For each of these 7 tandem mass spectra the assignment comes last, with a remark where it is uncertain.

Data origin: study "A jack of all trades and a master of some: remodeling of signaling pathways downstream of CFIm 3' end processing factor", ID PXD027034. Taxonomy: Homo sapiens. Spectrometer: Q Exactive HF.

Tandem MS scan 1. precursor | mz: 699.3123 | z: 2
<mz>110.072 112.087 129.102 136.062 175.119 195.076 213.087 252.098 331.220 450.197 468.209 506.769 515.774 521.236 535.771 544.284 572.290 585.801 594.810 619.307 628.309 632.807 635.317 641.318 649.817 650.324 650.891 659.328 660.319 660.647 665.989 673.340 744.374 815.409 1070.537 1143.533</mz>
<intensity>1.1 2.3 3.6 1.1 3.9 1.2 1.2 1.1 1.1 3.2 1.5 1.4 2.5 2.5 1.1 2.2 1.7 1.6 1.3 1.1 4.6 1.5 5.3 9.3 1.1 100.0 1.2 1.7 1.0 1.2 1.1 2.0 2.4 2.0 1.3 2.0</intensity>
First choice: (+42.01)-ST(+79.97)GPTAATGSNRR - toss-up or (+42.01)-S(+79.97)TGPTAATGSNRR - toss-up
Fragment annotation (best match): y1 = 175.119 | y2 = 331.220 | y10²⁺ = 515.774 | y11²⁺ = 544.284 | y5-NH3 = 572.290 | y6-NH3 = 673.340 | y7-NH3 = 744.374 | y8-NH3 = 815.409 | y10-H2O²⁺ = 506.769 | y11-NH3 = 1070.537 | y11-NH3²⁺ = 535.771 | y12-H3PO4²⁺ = 585.801 | b2-H3PO4 = 213.087 | b5-H3PO4 = 468.209 | parent-H3PO4²⁺ = 650.324 | immonium R-NH3 = 112.087

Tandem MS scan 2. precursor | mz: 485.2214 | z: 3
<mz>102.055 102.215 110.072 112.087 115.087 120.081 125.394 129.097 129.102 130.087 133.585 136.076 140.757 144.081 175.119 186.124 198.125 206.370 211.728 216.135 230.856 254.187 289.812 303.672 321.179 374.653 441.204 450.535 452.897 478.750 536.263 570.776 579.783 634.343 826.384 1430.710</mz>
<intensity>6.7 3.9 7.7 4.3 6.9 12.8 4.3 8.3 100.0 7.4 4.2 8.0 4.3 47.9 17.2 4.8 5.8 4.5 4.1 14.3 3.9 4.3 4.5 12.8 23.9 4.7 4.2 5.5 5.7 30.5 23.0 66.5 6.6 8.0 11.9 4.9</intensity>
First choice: SKS(+79.97)DLSDRYFR - likely or S(+79.97)KSDLSDRYFR - long shot
Fragment annotation (best match): y1 = 175.119 | y4²⁺ = 321.179 | y7²⁺ = 478.750 | y8²⁺ = 536.263 | b2 = 216.135 | y6-NH3 = 826.384 | y9-H3PO4²⁺ = 570.776 | b2-H2O = 198.125 | immonium R-NH3 = 112.087 | immonium F = 120.081 | immonium Y = 136.076

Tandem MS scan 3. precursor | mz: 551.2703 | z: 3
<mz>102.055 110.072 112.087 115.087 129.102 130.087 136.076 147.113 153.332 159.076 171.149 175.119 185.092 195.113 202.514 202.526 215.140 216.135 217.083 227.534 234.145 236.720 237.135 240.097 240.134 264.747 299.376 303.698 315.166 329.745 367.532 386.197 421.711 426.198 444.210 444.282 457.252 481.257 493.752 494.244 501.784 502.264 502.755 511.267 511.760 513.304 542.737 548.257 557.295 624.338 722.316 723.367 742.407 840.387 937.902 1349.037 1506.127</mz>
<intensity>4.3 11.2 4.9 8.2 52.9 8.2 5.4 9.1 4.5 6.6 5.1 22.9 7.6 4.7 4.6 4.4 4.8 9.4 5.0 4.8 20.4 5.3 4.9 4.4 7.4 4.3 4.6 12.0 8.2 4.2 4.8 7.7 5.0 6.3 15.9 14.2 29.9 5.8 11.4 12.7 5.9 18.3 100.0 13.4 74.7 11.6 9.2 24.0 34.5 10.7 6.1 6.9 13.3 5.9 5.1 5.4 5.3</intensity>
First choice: DAKEIPSATQS(+79.97)PISK - near certain
Fragment annotation: y1 = 147.113 | y2 = 234.145 | y4 = 444.282 | y7 = 840.387 | y10²⁺ = 548.257 | b3 = 315.166 | b4 = 444.210 | b5 = 557.295 | y1-H2O = 129.102 | y1-NH3 = 130.087 | y2-H2O = 216.135 | y5-H3PO4 = 513.304 | y6-NH3 = 722.316 | y7-H3PO4 = 742.407 | b4-H2O = 426.198 | b7-H2O = 723.367 | a2 = 159.076 | immonium E = 102.055

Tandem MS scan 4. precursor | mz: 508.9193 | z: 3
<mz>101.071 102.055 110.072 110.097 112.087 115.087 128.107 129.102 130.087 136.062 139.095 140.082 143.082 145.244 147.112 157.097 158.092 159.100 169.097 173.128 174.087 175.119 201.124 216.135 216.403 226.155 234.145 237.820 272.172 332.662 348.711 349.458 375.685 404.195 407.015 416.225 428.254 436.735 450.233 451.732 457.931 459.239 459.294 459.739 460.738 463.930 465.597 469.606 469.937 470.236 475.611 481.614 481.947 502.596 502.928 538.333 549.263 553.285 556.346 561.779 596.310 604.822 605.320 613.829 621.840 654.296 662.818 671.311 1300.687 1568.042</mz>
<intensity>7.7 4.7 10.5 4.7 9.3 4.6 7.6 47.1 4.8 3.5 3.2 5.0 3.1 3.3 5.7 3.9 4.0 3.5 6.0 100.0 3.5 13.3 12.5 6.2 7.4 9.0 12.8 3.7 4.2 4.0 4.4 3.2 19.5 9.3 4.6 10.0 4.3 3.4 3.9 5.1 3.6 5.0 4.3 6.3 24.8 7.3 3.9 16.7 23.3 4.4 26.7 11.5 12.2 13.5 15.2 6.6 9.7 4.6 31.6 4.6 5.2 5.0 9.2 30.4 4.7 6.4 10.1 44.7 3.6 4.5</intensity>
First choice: no peptide assigned

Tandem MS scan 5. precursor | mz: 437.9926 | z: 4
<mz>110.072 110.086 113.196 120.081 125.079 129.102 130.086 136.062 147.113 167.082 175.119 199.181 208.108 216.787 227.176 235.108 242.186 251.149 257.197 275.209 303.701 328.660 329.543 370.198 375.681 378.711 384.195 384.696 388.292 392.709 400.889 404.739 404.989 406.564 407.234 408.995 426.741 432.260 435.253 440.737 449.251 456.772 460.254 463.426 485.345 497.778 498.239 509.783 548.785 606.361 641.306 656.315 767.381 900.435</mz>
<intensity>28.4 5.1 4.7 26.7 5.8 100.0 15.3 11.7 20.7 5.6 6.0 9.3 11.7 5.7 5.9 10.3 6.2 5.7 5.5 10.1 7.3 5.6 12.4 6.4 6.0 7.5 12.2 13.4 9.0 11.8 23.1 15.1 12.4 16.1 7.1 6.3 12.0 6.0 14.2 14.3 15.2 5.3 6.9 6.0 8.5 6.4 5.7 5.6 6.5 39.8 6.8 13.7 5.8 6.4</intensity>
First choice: KKDFQHLISS(+79.97)PLKK - likely or KKDFQHLIS(+79.97)SPLKK - long shot
Fragment annotation (best match): y1 = 147.113 | y2 = 275.209 | y3 = 388.292 | y4 = 485.345 | b2 = 257.197 | b2²⁺ = 129.102 | b6²⁺ = 392.709 | b7²⁺ = 449.251 | y1-NH3 = 130.086 | b6-NH3 = 767.381 | b6-NH3²⁺ = 384.195 | b7-NH3²⁺ = 440.737 | int. LI-CO = 199.181 | int. LI = 227.176 | int. LK = 242.186 | int. HL = 251.149 | immonium H = 110.072 | immonium F = 120.081

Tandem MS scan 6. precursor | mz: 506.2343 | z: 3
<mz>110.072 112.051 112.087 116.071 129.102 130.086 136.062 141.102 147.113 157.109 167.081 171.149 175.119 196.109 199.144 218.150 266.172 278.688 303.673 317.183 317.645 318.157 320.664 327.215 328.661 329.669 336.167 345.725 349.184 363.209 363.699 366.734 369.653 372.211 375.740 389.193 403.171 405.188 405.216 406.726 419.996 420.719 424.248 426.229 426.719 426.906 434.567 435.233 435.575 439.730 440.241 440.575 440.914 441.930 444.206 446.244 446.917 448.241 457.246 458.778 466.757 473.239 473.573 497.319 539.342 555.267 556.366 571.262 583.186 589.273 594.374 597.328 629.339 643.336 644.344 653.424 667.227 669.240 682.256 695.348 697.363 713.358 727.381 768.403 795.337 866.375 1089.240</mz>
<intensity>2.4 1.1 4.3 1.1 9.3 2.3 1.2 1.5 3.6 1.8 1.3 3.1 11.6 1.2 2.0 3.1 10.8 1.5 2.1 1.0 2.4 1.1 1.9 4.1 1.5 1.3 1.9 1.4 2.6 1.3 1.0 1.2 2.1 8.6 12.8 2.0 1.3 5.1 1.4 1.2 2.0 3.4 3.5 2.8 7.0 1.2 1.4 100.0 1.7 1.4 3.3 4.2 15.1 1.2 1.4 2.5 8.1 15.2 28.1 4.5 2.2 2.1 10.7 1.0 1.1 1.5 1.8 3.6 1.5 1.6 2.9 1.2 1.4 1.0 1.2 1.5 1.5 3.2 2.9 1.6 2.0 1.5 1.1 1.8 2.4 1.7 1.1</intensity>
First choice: no confident match

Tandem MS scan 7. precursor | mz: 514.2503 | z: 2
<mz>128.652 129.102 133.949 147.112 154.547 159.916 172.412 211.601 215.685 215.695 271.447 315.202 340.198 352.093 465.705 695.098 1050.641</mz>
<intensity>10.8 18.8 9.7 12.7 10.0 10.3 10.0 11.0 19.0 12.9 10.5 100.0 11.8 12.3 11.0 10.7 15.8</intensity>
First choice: not identified